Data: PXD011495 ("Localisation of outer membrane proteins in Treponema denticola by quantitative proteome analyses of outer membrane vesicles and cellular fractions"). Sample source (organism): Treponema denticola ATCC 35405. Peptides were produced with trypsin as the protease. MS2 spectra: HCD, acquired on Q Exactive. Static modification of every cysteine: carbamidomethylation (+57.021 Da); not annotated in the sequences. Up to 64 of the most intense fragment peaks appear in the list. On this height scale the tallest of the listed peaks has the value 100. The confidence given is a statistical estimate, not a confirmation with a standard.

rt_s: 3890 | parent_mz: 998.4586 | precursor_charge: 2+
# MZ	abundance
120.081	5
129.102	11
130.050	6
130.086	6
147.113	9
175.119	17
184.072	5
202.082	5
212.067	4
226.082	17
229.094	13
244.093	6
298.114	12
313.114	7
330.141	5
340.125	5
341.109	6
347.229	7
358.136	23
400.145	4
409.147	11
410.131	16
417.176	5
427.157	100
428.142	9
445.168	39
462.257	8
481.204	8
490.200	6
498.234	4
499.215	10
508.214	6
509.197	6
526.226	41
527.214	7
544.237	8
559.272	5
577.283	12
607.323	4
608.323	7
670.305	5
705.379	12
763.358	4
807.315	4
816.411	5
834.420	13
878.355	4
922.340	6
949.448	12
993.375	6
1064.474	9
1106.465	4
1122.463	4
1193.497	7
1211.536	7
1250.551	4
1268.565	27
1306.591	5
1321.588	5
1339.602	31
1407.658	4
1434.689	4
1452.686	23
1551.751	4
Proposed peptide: [Acetyl]-SNNSVIAGFDDEKDDSLK
Match probability: 99%
Elemental formula: C83H130N22O35
Calculated mass: 1994.9069 Da
Error: -2.1 ppm
Explained intensity: 75%
Bonds covered: 16 of 17
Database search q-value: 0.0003
Organism: Treponema denticola
Order not shown by the fragments: S16-L17
Fragment matches: 120.08 = immonium F, 129.10 = y1-H2O, 130.05 = b1, 130.09 = y1-NH3, 147.11 = y1, 184.07 = internal NS-H2O, 202.08 = internal NS, 226.08 = b2-H2O, 229.09 = internal NN, 244.09 = b2, 330.14 = a3, 340.13 = b3-H2O, 341.11 = b3-NH3, 347.23 = y3, 358.14 = b3, 417.18 = a4, 427.16 = b4-H2O, 428.14 = b4-NH3, 445.17 = b4, 462.26 = y4, 526.23 = b5-H2O, 527.21 = b5-NH3, 544.24 = b5, 559.27 = y5-H2O, 577.28 = y5, 670.31 = y12²⁺, 705.38 = y6, 816.41 = y7-H2O, 834.42 = y7, 949.45 = y8, 1064.47 = y9, 1211.54 = y10, 1250.55 = y11-H2O, 1268.57 = y11, 1321.59 = y12-H2O, 1339.60 = y12, 1452.69 = y13, 1551.75 = y14